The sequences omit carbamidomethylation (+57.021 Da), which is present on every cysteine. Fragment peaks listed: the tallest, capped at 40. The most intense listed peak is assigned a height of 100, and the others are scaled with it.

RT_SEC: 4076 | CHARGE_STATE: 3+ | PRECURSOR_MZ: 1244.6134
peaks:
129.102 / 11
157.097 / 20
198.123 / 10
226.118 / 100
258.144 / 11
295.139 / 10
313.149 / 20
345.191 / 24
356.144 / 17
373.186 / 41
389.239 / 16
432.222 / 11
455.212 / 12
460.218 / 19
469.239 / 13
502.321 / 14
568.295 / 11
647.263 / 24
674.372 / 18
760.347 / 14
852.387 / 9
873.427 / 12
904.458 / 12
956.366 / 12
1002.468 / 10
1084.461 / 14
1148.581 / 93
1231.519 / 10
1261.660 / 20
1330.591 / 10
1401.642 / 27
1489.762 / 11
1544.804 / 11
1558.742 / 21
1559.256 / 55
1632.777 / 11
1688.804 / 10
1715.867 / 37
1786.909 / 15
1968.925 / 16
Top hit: (carb)-LSPQFPNEEDSFHKFVAPEEVLPFTEGDILEK 90%
Elemental formula: C171H251N39O55
Theoretical neutral mass: 3730.8043 Da
Mass error: +3.8 ppm
Intensity explained: 75%
Protein match: Translation initiation factor eIF2B subunit beta (EIF2B2, P49770)
Order taken from the database: S2-Q4, P6-V16, P18-E19, E20-V21, P23-F24, T25-E26, G27-D28, L30-K32
Identified fragments:
- 129.102: a1
- 157.097: b1
- 226.118: b2-H2O
- 258.144: y2-H2O
- 295.139: int(SPQ-H2O)
- 313.149: int(SPQ)
- 356.144: int(PEE)
- 373.186: int(PQF)
- 389.239: y3
- 455.212: int(PEEV)
- 460.218: int(SPQF)
- 469.239: b4
- 502.321: y4
- 568.295: int(PEEVL)
- 647.263: int(PFTEGD)
- 674.372: y6
- 904.458: y8
- 1148.581: y10
- 1261.660: y11
- 1489.762: y13
- 1558.742: y27²⁺
- 1559.256: y27²⁺ isotope
- 1715.867: y15
- 1786.909: y16

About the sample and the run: Sampled organism(s): Homo sapiens. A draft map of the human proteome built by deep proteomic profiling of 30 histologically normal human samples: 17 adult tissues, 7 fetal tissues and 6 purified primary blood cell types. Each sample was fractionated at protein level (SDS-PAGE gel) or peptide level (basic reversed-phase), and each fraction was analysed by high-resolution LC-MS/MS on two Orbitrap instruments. Recorded for this sample: clinical group: histologically normal; time: fetal; material: testis; extract: basic reversed-phase peptide fractionation; method: basic reversed-phase fractionation, LTQ Orbitrap Elite; fraction: 09. Proteolytic enzyme: trypsin. Precursor fragmentation: HCD.